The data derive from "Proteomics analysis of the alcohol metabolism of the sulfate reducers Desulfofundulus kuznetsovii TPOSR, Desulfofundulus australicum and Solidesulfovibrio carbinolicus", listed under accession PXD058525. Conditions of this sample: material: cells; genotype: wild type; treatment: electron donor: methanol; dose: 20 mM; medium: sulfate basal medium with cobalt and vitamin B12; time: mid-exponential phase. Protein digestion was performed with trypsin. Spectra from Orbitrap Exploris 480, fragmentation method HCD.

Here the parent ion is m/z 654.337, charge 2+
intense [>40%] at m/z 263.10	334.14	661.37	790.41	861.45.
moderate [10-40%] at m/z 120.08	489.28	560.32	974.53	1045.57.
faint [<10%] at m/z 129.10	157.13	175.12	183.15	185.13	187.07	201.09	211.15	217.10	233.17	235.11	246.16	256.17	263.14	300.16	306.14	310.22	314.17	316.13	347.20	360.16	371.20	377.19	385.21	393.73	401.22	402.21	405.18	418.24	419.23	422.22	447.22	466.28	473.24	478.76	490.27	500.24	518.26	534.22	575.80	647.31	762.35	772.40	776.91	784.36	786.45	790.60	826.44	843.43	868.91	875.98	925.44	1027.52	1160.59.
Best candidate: FDALAETAAATAR, very high, 99%
Modifications: none
Share of listed intensity explained: 88%
Bonds covered: 12 of 12
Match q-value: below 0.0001
Protein match: Uncharacterized protein (C3Y92_19130, A0A4P6HUQ9)
Order taken from the database: none
Peak labels: 861.45 y9, 334.14 b3, 790.41 y8, 263.10 b2, 661.37 y7, 974.53 y10, 560.32 y6, 120.08 imm(F), 489.28 y5, 1045.57 y11, 843.43 y9-H2O, 235.11 a2, 419.23 a4, 418.24 y4, 185.13 int(AL), 371.20 int(DALA), 401.22 y4-NH3, 157.13 int(AL-CO), 175.12 y1, 772.40 y8-H2O, 447.22 b4, 300.16 int(DAL), 1160.59 y12, 347.20 y3, 518.26 b5, 246.16 y2, 256.17 int(ALA), 187.07 int(DA), 478.76 y10-H2O++, 201.09 int(AE), 385.21 int(ALAE), 316.13 b3-H2O, 422.22 y9-H2O++, 306.14 a3, 314.17 int(LAE), 647.31 b6